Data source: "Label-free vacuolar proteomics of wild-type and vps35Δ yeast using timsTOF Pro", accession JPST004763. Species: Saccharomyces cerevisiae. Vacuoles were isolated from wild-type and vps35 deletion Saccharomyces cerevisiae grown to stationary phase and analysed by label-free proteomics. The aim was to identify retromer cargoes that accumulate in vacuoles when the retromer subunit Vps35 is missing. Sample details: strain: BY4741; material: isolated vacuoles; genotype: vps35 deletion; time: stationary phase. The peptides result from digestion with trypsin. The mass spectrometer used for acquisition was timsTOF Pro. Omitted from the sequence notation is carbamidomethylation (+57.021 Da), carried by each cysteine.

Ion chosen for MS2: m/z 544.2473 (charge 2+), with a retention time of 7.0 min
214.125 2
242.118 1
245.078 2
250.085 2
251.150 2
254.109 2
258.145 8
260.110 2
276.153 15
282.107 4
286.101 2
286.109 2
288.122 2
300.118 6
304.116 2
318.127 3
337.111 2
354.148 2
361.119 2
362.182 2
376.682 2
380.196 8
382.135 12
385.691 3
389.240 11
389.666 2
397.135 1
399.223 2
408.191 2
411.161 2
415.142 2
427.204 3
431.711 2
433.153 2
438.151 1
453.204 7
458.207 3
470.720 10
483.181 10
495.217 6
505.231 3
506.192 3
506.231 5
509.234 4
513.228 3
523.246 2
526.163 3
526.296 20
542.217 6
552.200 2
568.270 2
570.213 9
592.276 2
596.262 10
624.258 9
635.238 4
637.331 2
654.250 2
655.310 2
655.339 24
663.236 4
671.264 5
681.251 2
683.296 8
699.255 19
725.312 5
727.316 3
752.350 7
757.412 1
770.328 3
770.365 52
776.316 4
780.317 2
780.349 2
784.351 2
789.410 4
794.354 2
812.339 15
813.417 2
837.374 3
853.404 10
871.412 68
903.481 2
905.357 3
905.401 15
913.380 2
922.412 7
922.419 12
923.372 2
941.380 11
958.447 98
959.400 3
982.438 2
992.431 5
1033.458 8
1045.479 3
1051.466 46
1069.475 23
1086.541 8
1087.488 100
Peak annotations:
  245.078 int. DE
  251.150 int. HI
  258.145 y2-H2O
  276.153 y2
  300.118 b3-H2O
  318.127 b3
  376.682 y6-H2O++
  382.135 int. DEH
  385.691 y6++
  389.240 y3
  415.142 b4-H2O
  427.204 y7-H2O++
  433.153 b4
  470.720 y8-H2O++
  483.181 int. TDEH
  495.217 int. DEHI
  509.234 int. EHIE
  526.296 y4
  637.331 y5-H2O
  655.339 y5
  671.264 a6
  681.251 b6-H2O
  699.255 b6
  752.350 y6-H2O
  770.365 y6
  812.339 b7
  853.404 y7-H2O
  871.412 y7
  913.380 a8
  923.372 b8-H2O
  941.380 b8
  958.447 y8
  1087.488 precursor
Sequence: (+42.01)-SSTDEHIEK
Certainty: firm, 99%
Alternatives: none found
PTMs: acetylation on the N-terminus | Molecular formula: C44H70N12O20 | Error: -2.7 ppm | Protein match: ATP-dependent permease PDR12 (PDR12, Q02785) | Residues: 2-10 | Taxon: Saccharomyces cerevisiae | Precursor neutral mass: 1086.480 Da | Order not shown by the fragments: none